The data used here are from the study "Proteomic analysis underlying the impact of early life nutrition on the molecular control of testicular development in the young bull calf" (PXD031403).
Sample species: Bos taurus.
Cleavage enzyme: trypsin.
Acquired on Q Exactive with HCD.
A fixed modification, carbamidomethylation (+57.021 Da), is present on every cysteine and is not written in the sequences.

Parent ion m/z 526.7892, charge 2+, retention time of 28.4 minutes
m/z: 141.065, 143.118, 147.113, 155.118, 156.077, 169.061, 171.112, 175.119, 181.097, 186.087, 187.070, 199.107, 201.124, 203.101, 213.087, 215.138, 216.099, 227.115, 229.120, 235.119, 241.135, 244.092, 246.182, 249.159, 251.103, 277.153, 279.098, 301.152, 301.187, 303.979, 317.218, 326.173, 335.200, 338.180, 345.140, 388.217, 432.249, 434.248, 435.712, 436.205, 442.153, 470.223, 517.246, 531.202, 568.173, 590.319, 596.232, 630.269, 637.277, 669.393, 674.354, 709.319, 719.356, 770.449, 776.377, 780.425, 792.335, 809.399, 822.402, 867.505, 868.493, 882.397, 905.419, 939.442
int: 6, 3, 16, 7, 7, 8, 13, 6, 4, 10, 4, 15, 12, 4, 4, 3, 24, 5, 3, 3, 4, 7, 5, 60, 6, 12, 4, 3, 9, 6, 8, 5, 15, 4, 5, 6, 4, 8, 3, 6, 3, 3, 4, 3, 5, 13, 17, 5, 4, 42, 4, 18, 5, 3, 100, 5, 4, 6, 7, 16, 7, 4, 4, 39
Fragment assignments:
147.113	y1 +K
301.187	y3 +PG
388.217	y4 +S
669.393	y7 +PLA
335.200	y7^2
434.248	y9^2 +PT
186.087	b2 +AN
169.061	b2-NH3
Assignment: ANPTPLASPGK
P(correct): 99%
Mass error: -2.2 ppm; Explained intensity: 17%; Source protein: Rab11 family-interacting protein 5 (RAB11FIP5, E1BNE5); Precursor neutral mass: 1051.564 Da; Order not shown by the fragments: A1-N2, P3-T4, P5-A7, P9-G10
Likely co-fragmented peptide: IYGESADAVK (2+), giving y2 246.182, b2 277.153, y3 317.218, y7 719.356, y8 776.377, y9 939.442